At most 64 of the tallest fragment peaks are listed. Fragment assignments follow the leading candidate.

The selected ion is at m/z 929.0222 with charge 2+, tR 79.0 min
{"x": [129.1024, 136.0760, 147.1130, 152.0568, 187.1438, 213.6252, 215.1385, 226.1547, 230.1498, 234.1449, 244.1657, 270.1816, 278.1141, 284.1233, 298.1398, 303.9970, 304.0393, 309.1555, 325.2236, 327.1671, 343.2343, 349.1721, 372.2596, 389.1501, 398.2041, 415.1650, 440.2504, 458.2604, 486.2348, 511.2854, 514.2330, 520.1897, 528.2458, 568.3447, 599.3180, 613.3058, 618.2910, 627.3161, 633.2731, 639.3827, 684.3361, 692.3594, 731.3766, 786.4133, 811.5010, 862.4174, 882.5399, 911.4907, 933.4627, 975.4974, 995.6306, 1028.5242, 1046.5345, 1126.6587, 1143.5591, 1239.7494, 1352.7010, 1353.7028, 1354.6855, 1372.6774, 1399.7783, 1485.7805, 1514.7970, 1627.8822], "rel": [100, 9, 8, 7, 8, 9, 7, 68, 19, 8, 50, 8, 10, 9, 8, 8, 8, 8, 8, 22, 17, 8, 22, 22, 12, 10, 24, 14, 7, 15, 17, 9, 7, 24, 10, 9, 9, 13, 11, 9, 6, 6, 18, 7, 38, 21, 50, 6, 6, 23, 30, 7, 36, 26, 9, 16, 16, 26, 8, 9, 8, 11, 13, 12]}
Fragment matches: 147.1130 y1; 244.1657 y2; 372.2596 y3; 811.5010 y7; 882.5399 y8; 995.6306 y9; 1126.6587 y10; 1239.7494 y11; 1399.7783 y12; 1514.7970 y13; 1627.8822 y14; 230.1498 b2; 343.2343 b3; 458.2604 b4; 618.2910 b5; 731.3766 b6; 862.4174 b7; 975.4974 b8; 1046.5345 b9; 1485.7805 b13; 129.1024 y1-H2O; 226.1547 y2-H2O; 325.2236 b3-H2O; 440.2504 b4-H2O; 1028.5242 b9-H2O; 1354.6855 b12-H2O; 309.1555 internal PTQ-H2O; 327.1671 internal PTQ; 389.1501 internal LDC(+57.02); 398.2041 internal APTQ; 520.1897 internal DC(+57.02)LM; 568.3447 internal PTQIK
Leading candidate: TKLDC(+57.02)LMIAPTQIKPK, probability 0.99
Modifications: carbamidomethylation on C5 | Molecular formula: C82H145N21O23S2 | Calculated monoisotopic mass: 1856.0264 Da | Mass error: +1.9 ppm | Intensity explained: 71% | Protein match: Polyphosphate kinase (ppk, A0AAI8MNP2) | Residues: 492-507 | Species: Helicobacter cinaedi | Precursor neutral mass: 1856.030 Da | Residues the ladder does not order: T1-K2, P10-I13

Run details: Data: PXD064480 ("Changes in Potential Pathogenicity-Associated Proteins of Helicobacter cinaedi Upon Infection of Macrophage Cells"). The sample was obtained from Helicobacter cinaedi CCUG 18818 = ATCC BAA-847. Recorded for this sample: strain: ATCC BAA-847. Proteolysis: trypsin. The data come from Q Exactive HF.